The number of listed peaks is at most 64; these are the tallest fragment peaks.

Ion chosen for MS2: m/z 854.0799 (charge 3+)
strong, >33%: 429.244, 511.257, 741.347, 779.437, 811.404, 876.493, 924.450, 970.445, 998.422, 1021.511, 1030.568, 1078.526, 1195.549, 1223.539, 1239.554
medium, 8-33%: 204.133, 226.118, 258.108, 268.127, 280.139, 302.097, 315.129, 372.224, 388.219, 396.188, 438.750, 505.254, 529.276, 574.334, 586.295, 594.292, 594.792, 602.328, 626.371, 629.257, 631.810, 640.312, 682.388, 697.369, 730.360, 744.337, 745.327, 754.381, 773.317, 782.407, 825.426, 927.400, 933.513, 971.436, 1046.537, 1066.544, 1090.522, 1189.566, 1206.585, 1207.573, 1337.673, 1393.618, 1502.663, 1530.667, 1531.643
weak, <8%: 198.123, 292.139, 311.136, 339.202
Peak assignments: y2 = 204.133, internal PGA = 226.118, internal GHP = 292.139, y4 = 372.224, internal PGAP[Oxidation]G = 396.188, y5 = 429.244, y10++ = 438.750, b6 = 629.257, y8 = 682.388, a8 = 745.327, b8 = 773.317, y9 = 779.437, y10 = 876.493, b10 = 927.400, y11 = 933.513, b11 = 998.422, y12 = 1030.568, a14 = 1195.549, b28++ = 1207.573, b14 = 1223.539, b16 = 1393.618, a17 = 1502.663, b17 = 1530.667
Proposed peptide: GDRGENGSPGAPGAP[Oxidation]GHPGPPGPVGPAGK
Probability: 65%
Alternatives: GDRGENGSPGAP[Oxidation]GAPGHPGPPGPVGPAGK [5%]
Measured neutral mass: 2559.218 Da

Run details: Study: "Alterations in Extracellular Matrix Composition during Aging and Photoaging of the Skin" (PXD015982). Sample: Homo sapiens. The sample: material: skin, hip; extract: insoluble ECM fraction (CNBr digest). Digested with trypsin. The experiment used LTQ Orbitrap Velos as its mass spectrometer.